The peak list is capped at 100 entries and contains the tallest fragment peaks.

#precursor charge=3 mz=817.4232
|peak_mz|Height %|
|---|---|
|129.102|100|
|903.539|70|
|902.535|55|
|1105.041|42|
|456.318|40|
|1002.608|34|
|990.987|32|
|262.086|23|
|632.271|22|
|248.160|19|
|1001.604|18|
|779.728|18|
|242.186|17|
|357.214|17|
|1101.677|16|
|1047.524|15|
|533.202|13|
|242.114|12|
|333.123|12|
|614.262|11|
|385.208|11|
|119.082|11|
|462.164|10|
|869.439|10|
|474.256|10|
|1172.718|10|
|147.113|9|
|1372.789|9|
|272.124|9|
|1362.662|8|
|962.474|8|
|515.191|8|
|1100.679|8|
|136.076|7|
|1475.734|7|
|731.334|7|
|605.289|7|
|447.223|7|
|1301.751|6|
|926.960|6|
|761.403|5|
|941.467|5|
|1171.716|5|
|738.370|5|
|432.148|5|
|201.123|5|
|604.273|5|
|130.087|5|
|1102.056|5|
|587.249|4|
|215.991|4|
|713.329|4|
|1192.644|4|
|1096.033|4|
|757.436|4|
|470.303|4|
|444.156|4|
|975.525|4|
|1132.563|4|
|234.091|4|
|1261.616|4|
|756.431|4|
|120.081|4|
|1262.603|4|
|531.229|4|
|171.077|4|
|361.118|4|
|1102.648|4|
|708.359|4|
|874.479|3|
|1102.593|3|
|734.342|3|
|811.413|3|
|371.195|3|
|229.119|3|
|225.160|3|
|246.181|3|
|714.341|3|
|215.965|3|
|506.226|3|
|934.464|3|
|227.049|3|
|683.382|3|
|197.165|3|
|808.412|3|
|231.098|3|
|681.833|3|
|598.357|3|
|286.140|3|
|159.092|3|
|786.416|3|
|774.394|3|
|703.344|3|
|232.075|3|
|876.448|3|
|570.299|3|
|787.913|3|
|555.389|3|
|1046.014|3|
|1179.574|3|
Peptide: LKDLGADYVLTEEELRMPETK
Estimated confidence: 99%
Monoisotopic mass: 2449.2410 Da; Precursor error: +2.7 ppm; Matched intensity: 41%; Bonds covered: 18 of 20; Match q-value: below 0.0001; Source protein: Enoyl-[acyl-carrier-protein] reductase, mitochondrial (Mecr, Q9DCS3); Location: 228-248; Observed mass: 2449.248 Da; Order not fixed by the main ion series: P18-E19
Peak annotations: y(1) +K = 147.113, y(2) +T = 248.160, y(4) +PE = 474.256, y(5) +M = 605.289, y(6) +R = 761.403, y(7) +L = 874.479, y(9) +EE = 1132.563, y(10) +E = 1261.616, y(11) +T = 1362.662, y(11)++ = 681.833, y(12) +L = 1475.734, y(12)++ = 738.370, y(13)++ +V = 787.913, y(14)++ +Y = 869.439, y(15)++ +D = 926.960, y(16)++ +A = 962.474, y(17)++ +G = 990.987, y(18)++ +L = 1047.524, y(19)++ +D = 1105.041, y(20)+++ +K = 779.728, b(2) +LK = 242.186, b(3) +D = 357.214, b(4) +L = 470.303, b(6) +GA = 598.357, b(8) +DY = 876.448, b(9) +V = 975.525, b(19)++ = 1102.056, y(1)-H2O = 129.102, y(1)-NH3 = 130.087, y(4)-NH3++ = 229.119, y(19)-H2O++ = 1096.033, b(2)-NH3 = 225.160, parent-H2O+++ = 811.413, int DLG = 286.140, imm(Y) = 136.076
Probably co-isolated: TC(cam)AEAVVPSYVPIVK, 2+, precursor 816.94. Ions: y(2) = 246.181, b(2) = 262.086, b(3) = 333.123, y(4) = 456.318, b(4) = 462.164, b(5) = 533.202, y(5) = 555.389, b(6) = 632.271, y(8) = 902.535, y(9) = 1001.604, y(10) = 1100.679, y(11) = 1171.716

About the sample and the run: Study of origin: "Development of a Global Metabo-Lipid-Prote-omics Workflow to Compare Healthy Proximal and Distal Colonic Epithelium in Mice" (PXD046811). Taxon: Mus musculus. Proteins were cut into peptides with trypsin. Spectra were recorded on Q Exactive HF-X using HCD fragmentation.